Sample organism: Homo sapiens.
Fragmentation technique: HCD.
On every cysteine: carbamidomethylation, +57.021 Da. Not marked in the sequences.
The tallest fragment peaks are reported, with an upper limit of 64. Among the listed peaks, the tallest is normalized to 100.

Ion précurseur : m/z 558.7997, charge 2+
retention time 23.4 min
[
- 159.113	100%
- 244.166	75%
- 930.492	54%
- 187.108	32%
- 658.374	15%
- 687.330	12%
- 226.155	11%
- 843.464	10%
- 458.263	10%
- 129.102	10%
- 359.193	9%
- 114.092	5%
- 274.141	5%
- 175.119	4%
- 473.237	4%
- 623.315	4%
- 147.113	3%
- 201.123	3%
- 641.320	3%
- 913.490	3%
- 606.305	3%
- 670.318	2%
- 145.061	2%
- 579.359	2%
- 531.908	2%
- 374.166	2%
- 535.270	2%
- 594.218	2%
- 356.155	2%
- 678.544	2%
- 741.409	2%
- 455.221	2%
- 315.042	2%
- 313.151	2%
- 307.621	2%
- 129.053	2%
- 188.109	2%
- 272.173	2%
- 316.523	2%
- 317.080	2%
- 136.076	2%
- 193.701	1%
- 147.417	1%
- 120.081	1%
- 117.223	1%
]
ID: SVSGQTVVDPK
Conf.: 99%
PTMs: none
Calculated monoisotopic mass: 1115.5823 Da
Precursor mass error: +2.3 ppm
Matched intensity: 83%
Species: Homo sapiens
Ions assigned: y1-H2O 129.102, internal SG 145.061, y1 147.113, a2 159.113, b2 187.108, b2 isotope 188.109, internal TV 201.123, y2-H2O 226.155, y2 244.166, b3 274.141, b4-H2O 313.151, y3 359.193, internal SGQT 374.166, y4 458.263, b7-H2O 641.320, y6 658.374, y8 843.464, y9 930.492